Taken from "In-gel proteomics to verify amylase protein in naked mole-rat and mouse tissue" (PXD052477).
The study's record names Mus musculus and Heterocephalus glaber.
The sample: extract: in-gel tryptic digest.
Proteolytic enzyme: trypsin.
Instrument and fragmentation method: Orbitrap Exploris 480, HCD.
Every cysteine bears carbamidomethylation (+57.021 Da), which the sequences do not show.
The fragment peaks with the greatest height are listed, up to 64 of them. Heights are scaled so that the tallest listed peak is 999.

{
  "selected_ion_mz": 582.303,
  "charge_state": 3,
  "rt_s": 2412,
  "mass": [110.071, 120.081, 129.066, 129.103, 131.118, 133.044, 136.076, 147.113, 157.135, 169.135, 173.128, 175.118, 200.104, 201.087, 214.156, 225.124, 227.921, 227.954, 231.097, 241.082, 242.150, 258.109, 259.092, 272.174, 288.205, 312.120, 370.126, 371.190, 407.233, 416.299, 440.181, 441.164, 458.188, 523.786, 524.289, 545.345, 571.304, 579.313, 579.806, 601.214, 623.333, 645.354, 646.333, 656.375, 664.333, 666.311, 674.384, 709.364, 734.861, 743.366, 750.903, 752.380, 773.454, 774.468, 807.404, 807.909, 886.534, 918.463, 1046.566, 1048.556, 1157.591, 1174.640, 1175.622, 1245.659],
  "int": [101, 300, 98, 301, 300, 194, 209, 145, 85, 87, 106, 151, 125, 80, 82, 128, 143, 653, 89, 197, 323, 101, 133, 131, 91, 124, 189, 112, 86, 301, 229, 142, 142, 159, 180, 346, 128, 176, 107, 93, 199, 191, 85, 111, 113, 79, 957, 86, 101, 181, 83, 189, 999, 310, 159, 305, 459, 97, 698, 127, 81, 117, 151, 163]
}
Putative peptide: IQEEAQCLVEELRK - 0.99
Formula: C73H125N21O26S
Cleavages seen: 11 of 13
Observed mass: 1743.887 Da
Order not shown by the fragments: I1-Q2, L12-R13
Matched peaks:
773.454,y6
674.384,y5
1046.566,y8
886.534,y7
545.345,y4
242.150,b2
807.909,y13-H2O 2+ isotope
416.299,y3
129.103,y1-H2O
623.333,y10 2+
241.082,int EE-H2O
133.044,immonium C(cam)
752.380,y12 2+
743.366,y12-H2O 2+
524.289,y8 2+ isotope
1245.659,y10
523.786,y8 2+
807.404,y13-H2O 2+
147.113,y1
458.188,int QEEA
259.092,int EE
225.124,b2-NH3
200.104,int AQ
1174.640,y9
371.190,b3
656.375,y5-H2O
258.109,int QE
231.097,int EE-CO
214.156,a2
1157.591,y9-NH3
201.087,int EA